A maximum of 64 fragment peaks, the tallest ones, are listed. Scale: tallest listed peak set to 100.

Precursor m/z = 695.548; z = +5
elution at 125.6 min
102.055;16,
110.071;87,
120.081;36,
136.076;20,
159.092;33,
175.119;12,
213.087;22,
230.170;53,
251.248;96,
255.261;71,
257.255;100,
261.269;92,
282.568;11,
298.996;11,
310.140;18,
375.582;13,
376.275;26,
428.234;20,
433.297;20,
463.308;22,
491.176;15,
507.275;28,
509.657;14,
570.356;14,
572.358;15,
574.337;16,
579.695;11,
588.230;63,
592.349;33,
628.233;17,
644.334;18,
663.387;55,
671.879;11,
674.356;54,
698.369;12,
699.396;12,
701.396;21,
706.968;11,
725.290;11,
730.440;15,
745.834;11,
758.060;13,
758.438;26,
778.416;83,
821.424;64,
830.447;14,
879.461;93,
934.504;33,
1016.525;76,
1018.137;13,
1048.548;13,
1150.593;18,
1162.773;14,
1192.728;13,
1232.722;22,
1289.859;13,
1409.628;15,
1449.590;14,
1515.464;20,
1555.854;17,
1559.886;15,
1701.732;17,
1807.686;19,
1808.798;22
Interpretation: [+229.1629]-M[+15.9949]DHEEVK[+229.1629]DWIIPPDYDHTDAESK[+229.1629]
Match probability: 0.90
Modifications: a TMT 6/10/11-plex tag on the N-terminus, oxidation on M1, a TMT 6/10/11-plex tag on K7 and a TMT 6/10/11-plex tag on K23
Chemical formula: C145[13C]12H236N33[15N]3O50S
Theoretical neutral mass: 3472.7065 Da
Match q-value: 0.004
Protein match: Reticulocalbin-3 (MGAL_10B092212B, A0A8B6GTM1)
Observed mass: 3472.704 Da
Assigned peaks:
102.055;16 (Imm-E),
110.071;87 (Imm-H),
120.081;36 (unassigned),
136.076;20 (Imm-Y),
159.092;33 (Imm-W),
175.119;12 (unassigned),
213.087;22 (unassigned),
230.170;53 (tag ion),
251.248;96 (unassigned),
255.261;71 (unassigned),
257.255;100 (unassigned),
261.269;92 (unassigned),
282.568;11 (unassigned),
298.996;11 (unassigned),
310.140;18 (internal PPD),
375.582;13 (unassigned),
376.275;26 (y1+),
428.234;20 (b2-CH4SO+),
433.297;20 (unassigned),
463.308;22 (y2+),
491.176;15 (internal PDYD),
507.275;28 (unassigned),
509.657;14 (unassigned),
570.356;14 (unassigned),
572.358;15 (internal VK[+229.1629]D),
574.337;16 (y3-H2O+),
579.695;11 (unassigned),
588.230;63 (internal PPDYD),
592.349;33 (y3+),
628.233;17 (internal PDYDH),
644.334;18 (unassigned),
663.387;55 (y4+),
671.879;11 (unassigned),
674.356;54 (unassigned),
698.369;12 (unassigned),
699.396;12 (unassigned),
701.396;21 (unassigned),
706.968;11 (unassigned),
725.290;11 (internal PPDYDH),
730.440;15 (unassigned),
745.834;11 (unassigned),
758.060;13 (unassigned),
758.438;26 (internal VK[+229.1629]DW),
778.416;83 (y5+),
821.424;64 (unassigned),
830.447;14 (unassigned),
879.461;93 (y6+),
934.504;33 (unassigned),
1016.525;76 (y7+),
1018.137;13 (unassigned),
1048.548;13 (unassigned),
1150.593;18 (unassigned),
1162.773;14 (unassigned),
1192.728;13 (unassigned),
1232.722;22 (unassigned),
1289.859;13 (unassigned),
1409.628;15 (y10+),
1449.590;14 (unassigned),
1515.464;20 (unassigned),
1555.854;17 (unassigned),
1559.886;15 (unassigned),
1701.732;17 (unassigned),
1807.686;19 (unassigned),
1808.798;22 (unassigned)

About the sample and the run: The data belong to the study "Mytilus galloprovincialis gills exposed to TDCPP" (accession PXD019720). Sample organism: Mytilus galloprovincialis. Sample details: run type: fraction series; material: gills; mixed conditions: control, solvent control (acetone) and TDCPP 10 µg/L at 7 and 28 days; extract: high pH reversed-phase peptide fraction; fraction: fraction 4. enzyme=trypsin. Acquisition instrument: LTQ Orbitrap Elite.